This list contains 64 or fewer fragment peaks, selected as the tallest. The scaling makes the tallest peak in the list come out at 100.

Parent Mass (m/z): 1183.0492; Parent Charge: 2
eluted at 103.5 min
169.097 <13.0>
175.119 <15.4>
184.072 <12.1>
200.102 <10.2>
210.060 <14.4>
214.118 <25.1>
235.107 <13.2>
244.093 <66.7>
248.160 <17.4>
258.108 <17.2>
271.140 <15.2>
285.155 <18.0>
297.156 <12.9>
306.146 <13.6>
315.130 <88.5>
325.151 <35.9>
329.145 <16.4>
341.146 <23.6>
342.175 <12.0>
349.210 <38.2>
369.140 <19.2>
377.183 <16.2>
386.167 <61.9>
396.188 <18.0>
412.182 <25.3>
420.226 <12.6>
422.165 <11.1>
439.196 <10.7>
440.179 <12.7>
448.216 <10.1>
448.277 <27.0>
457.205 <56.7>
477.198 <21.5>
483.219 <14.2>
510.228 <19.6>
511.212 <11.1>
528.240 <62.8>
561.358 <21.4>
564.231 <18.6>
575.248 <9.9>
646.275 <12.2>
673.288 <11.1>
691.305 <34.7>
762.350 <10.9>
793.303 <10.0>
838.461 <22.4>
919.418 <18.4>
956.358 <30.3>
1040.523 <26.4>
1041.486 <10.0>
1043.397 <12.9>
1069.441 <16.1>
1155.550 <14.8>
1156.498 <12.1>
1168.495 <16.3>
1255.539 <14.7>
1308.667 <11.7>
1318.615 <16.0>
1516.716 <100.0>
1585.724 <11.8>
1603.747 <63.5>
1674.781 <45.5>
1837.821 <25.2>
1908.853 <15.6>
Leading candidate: DQAAAAYASPTYDSDNYIVTTK
Chance of being right: 0.99
Not ruled out: nothing close
Modifications: none; Theoretical neutral mass: 2364.0758 Da; Error: +3.4 ppm; From protein: Chitin-binding type-2 domain-containing protein (C39D10.7, Q18529); Residues whose order the peaks leave open: D1-Q2, P10-T11, S14-D15, N16-Y17, T21-K22
Marked peaks: 248.16 y2 | 349.21 y3 | 448.28 y4 | 561.36 y5 | 838.46 y7 | 1040.52 y9 | 1155.55 y10 | 1318.62 y11 | 1516.72 y13 | 1603.75 y14 | 1674.78 y15 | 919.42 y16^2+ | 244.09 b2 | 315.13 b3 | 386.17 b4 | 457.21 b5 | 528.24 b6 | 691.31 b7 | 1585.72 y14-H2O | 369.14 b4-NH3 | 439.20 b5-H2O | 440.18 b5-NH3 | 510.23 b6-H2O | 511.21 b6-NH3 | 673.29 b7-H2O | 200.10 internal QA | 214.12 internal AAA | 235.11 internal AY | 271.14 internal QAA | 285.16 internal AAAA | 306.15 internal AAY | 342.18 internal QAAA | 377.18 internal AAAY | 477.20 internal PTYD | 564.23 internal PTYDS

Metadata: The study covers Caenorhabditis elegans and Homo sapiens. Protease: trypsin. Instrument: Q Exactive HF (fragmentation by HCD).